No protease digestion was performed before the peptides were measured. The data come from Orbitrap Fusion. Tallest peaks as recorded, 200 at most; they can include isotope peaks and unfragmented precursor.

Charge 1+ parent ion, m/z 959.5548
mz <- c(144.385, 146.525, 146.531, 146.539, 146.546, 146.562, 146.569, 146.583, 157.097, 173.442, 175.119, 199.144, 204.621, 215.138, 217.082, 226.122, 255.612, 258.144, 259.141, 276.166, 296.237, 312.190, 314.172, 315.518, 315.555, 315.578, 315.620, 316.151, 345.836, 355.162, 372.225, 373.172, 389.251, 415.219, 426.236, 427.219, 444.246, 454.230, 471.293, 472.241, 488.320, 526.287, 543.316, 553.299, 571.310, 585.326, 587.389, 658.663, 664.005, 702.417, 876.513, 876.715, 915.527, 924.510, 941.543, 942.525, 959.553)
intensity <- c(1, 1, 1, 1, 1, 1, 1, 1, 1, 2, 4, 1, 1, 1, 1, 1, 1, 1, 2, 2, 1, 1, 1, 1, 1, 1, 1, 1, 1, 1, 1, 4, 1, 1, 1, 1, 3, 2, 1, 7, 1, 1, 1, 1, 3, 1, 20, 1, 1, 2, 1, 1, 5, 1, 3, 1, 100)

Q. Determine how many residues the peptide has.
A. It has 9 residues.

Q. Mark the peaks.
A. 175.12: y1 +R, 276.17: y2 +T, 389.25: y3 +I, 488.32: y4 +V, 587.39: y5 +V, 702.42: y6 +D, 157.10: b2 +GV, 258.14: b3 +T, 373.17: b4 +D, 472.24: b5 +V, 571.31: b6 +V, 471.29: y4-NH3, 355.16: b4-H2O, 454.23: b5-H2O, 553.30: b6-H2O, 444.25: a5, 543.32: a6, 941.54: parent-H2O, 942.53: parent-NH3, 959.55: parent, 199.14: VV internal, 215.14: IT internal, 217.08: TD internal, 314.17: DVV internal, 316.15: VTD internal, 415.22: VTDV internal

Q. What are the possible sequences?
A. GVTDVVITR 99%

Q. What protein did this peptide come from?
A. 2-oxoglutarate and iron-dependent oxygenase domain-containing protein 3 (OGFOD3, Q6PK18), residues 111 to 119.

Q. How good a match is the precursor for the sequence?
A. The error is +2.9 ppm relative to the theoretical m/z of 959.5520.